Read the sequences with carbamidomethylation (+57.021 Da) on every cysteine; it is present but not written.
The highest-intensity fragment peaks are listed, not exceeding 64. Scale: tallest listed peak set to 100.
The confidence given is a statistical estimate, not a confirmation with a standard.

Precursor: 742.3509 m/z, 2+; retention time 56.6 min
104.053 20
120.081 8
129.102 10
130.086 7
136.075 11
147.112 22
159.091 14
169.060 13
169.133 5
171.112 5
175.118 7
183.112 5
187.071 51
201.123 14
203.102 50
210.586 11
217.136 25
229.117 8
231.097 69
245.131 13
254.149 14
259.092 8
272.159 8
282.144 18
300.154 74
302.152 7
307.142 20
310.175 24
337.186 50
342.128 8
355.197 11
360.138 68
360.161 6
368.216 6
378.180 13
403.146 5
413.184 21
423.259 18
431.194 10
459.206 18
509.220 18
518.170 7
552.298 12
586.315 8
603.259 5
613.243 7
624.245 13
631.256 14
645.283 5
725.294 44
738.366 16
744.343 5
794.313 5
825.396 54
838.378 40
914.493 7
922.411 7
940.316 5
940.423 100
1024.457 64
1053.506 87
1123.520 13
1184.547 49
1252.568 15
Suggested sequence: EGLMLDSGEELYK
ID confidence: 99%
Share of listed intensity explained: 58% | Bonds covered: 10 of 12 | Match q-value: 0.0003 | Order not fixed by the main ion series: E1-G2, G8-E9
Peaks accounted for:
  940.42 y8
  1053.51 y9
  300.15 b3
  231.10 internal EE-CO
  825.40 y7
  187.07 b2
  1184.55 y10
  217.14 internal LM-CO
  310.18 y2
  147.11 y1
  413.18 b4-H2O
  104.05 imm. M
  423.26 y3
  282.14 b3-H2O
  738.37 y6
  201.12 internal LD-CO
  245.13 internal LM
  169.06 b2-H2O
  552.30 y4
  136.08 imm. Y
  431.19 b4
  129.10 y1-H2O
  272.16 a3
  259.09 internal EE
  229.12 internal LD
  130.09 y1-NH3
  922.41 y8-H2O
  302.15 internal GLM
  360.16 internal MLD
  403.15 internal SGEE
  171.11 internal GL

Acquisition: Taxonomy: Actinia fragacea. Conditions of this sample: material: nematocysts; extract: SDT buffer protein extract, trypsin digest. Protease: trypsin. Spectra were acquired on Q Exactive HF.